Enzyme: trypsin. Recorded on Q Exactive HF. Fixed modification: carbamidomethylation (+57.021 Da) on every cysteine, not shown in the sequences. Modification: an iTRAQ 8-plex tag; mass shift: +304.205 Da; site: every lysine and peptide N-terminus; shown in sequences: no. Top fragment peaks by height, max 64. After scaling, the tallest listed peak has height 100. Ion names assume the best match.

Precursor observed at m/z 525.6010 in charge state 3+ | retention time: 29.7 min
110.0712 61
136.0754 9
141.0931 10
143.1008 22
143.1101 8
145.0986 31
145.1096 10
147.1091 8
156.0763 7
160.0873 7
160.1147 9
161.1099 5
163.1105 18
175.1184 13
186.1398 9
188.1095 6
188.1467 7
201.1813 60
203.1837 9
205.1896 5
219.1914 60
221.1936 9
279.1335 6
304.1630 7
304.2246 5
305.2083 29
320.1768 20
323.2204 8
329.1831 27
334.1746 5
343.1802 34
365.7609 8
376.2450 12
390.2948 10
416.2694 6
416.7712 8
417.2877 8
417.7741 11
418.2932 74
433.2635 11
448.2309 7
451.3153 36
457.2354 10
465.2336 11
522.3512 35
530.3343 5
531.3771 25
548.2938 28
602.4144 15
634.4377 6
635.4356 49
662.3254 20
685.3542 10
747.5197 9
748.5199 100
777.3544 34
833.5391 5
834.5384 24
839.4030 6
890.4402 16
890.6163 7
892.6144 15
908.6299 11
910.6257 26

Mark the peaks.
110.0712 [Imm-H], 175.1184 [y1], 304.1630 [y2], 334.1746 [b4-H2O²⁺], 343.1802 [b4²⁺], 376.2450 [b1], 433.2635 [b2], 448.2309 [b6-H2O²⁺], 457.2354 [b6²⁺], 548.2938 [b3], 662.3254 [y5], 685.3542 [b4], 777.3544 [y6], 890.4402 [y7]

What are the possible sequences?
1. AGN[+0.9840]HIDIMNER, confident

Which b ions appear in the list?
b1, b2, b3, b4 and b6.

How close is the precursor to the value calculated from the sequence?
Error in ppm: -0.9 (calculated m/z 525.6015).